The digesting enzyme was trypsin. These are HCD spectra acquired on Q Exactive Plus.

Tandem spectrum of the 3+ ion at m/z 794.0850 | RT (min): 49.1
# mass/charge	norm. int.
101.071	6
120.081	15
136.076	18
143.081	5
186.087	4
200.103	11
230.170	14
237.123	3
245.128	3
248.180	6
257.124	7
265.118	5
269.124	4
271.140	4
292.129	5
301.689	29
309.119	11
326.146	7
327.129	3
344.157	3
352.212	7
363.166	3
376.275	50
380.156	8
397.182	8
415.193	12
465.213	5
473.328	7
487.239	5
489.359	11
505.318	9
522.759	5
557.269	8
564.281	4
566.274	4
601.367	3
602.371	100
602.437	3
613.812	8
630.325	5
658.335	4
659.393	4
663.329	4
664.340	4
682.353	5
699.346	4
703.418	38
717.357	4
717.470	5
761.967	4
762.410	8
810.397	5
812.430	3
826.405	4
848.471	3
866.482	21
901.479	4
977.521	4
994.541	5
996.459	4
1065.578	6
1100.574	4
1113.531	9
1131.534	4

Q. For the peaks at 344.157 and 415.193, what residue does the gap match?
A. Difference 71.036, in line with alanine (A) (residue mass 71.037).

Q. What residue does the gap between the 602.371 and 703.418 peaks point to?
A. The gap is 101.047, which matches threonine (T), residue mass 101.048.

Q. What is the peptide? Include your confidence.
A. QGASAPGLSGFASLAAQYTPEK[TMT6plex]
Confidence: very high, 99%

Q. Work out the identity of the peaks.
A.
101.071 → a1
120.081 → imm F
136.076 → imm Y
143.081 → internal AA
186.087 → b2
200.103 → internal AQ
230.170 → tag ion
237.123 → internal YT-CO
257.124 → b3
265.118 → internal YT
271.140 → internal AAQ
292.129 → internal QY
301.689 → y3++
326.146 → b4-H2O
327.129 → b4-NH3
344.157 → b4
352.212 → y4++
363.166 → internal AQY
376.275 → y1
397.182 → b5-H2O
415.193 → b5
505.318 → y2
602.371 → y3
664.340 → b8-H2O
682.353 → b8
703.418 → y4
826.405 → b10
848.471 → y5-H2O
866.482 → y5
977.521 → y6-NH3
994.541 → y6
1065.578 → y7
1113.531 → b13-H2O
1131.534 → b13